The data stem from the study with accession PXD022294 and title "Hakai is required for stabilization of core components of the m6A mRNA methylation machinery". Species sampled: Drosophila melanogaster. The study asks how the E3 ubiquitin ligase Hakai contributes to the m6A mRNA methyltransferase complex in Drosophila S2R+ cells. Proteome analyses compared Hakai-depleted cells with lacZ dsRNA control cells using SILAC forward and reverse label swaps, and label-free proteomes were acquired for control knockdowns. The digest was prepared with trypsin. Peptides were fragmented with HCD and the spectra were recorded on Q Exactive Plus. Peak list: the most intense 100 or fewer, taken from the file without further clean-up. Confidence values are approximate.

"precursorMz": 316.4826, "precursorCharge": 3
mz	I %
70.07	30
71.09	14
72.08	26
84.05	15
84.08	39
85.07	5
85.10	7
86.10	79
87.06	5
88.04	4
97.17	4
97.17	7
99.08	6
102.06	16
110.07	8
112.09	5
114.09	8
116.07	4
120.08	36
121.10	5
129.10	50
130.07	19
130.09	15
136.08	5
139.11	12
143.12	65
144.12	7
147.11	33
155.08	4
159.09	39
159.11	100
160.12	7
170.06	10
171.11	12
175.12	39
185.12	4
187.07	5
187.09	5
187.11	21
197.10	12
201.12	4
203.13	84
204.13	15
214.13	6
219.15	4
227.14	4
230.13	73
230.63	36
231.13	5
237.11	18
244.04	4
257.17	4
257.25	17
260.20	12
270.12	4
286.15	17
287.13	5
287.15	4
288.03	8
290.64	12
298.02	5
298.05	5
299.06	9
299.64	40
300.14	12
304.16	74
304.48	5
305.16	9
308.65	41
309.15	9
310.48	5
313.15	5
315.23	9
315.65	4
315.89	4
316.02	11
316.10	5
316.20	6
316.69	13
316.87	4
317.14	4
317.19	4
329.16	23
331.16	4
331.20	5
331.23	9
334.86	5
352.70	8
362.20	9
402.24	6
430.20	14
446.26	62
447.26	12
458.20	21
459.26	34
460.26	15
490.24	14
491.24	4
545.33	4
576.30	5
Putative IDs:
#1 GRDEWER: 90%
Mods: none | Formula: C39H58N14O14 | Calculated mass: 946.4257 Da | Intensity explained: 21% | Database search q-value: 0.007 | Neutral mass: 946.426 Da | Order taken from the database: G1-R2
Peaks accounted for:
mz,ion
84.05,immonium E-H2O
88.04,immonium D
102.06,immonium E
112.09,immonium R-NH3
159.09,immonium W
175.12,y1
197.10,b2-NH3
214.13,b2
237.11,y3-NH3²⁺
286.15,y2-H2O
287.13,y2-NH3
287.15,y2-H2O iso1
304.16,y2
305.16,y2 iso1
310.48,p-H2O³⁺
329.16,b3
430.20,a4
458.20,b4
490.24,y3
491.24,y3 iso1